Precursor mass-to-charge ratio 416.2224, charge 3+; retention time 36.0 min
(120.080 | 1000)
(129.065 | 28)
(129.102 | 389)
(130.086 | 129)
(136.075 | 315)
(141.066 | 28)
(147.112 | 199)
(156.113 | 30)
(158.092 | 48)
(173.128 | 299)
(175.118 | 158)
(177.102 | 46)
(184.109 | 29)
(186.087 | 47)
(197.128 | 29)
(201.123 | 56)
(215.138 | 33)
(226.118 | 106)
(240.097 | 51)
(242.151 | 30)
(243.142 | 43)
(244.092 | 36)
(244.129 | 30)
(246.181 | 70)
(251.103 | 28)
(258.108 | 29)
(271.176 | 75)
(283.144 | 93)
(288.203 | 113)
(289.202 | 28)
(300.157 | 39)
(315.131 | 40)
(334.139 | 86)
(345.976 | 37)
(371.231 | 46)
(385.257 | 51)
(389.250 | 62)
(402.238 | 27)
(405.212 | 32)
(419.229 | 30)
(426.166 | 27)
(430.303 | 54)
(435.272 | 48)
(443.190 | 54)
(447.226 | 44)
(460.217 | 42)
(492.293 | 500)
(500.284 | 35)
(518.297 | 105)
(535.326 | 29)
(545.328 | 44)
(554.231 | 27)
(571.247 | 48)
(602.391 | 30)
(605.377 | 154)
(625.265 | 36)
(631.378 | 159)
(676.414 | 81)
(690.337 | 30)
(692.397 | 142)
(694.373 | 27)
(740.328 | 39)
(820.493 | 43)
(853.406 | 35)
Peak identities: y1 at 175.118, y2 at 288.203, y3 at 435.272, y4 at 492.293, y5 at 605.377, y6 at 676.414, b2 at 186.087, b3 at 315.131, b4 at 443.190, b5 at 571.247, y2-NH3 at 271.176, b4-NH3 at 426.166, a2 at 158.092, internal EQ-H2O at 240.097, internal AIG at 242.151, internal NE at 244.092, internal EQ at 258.108, immonium F at 120.080
Candidate peptides:
#1 ANEQQAIGFLR | 0.99
Modified residues: none | Chemical formula: C54H87N17O17 | Mass error: -1.0 ppm | Bond coverage: 9 of 10 | Taxon: Saccharomyces cerevisiae | Precursor neutral mass: 1245.645 Da

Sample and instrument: Sample organism: Saccharomyces cerevisiae. Conditions of this sample: method: Orbitrap Fusion Lumos, C-terminal FLAG tag dataset. Enzyme used for proteolysis: trypsin.